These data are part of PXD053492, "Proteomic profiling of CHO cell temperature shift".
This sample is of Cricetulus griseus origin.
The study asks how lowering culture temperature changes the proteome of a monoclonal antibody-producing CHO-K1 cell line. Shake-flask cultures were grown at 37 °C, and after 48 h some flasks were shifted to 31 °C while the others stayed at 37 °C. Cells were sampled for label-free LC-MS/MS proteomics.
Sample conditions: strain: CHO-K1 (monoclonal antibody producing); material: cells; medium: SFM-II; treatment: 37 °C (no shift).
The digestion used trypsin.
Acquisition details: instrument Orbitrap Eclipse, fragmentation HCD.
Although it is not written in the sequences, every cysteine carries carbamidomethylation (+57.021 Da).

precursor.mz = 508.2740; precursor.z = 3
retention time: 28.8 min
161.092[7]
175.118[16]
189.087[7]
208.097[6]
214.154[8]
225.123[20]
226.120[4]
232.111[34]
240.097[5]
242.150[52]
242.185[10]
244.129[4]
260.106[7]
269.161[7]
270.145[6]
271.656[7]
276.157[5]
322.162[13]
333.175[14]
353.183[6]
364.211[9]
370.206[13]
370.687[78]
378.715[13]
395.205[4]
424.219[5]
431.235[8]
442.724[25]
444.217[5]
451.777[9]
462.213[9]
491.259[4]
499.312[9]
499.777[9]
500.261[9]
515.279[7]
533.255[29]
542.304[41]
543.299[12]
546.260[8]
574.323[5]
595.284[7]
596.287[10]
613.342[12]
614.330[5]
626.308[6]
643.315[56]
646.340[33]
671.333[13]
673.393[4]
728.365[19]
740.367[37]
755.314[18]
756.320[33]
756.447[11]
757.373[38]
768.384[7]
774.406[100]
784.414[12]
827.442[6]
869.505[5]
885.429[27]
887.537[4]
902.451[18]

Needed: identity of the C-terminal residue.
R, arginine.

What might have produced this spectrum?
IQDKQGIPPDQQR, probability 90%

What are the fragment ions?
mz,ion
370.687,y6(2+)
643.315,y5
242.150,b2
740.367,y6
225.123,b2-NH3
175.118,y1
322.162,y5(2+)
214.154,a2
431.235,y3
546.260,y4
Likely also present: IQQIAEGEK/2 at m/z 508.28, with y2 276.157, y3 333.175, b3 370.206, y5 533.255, y6 646.340, y8 902.451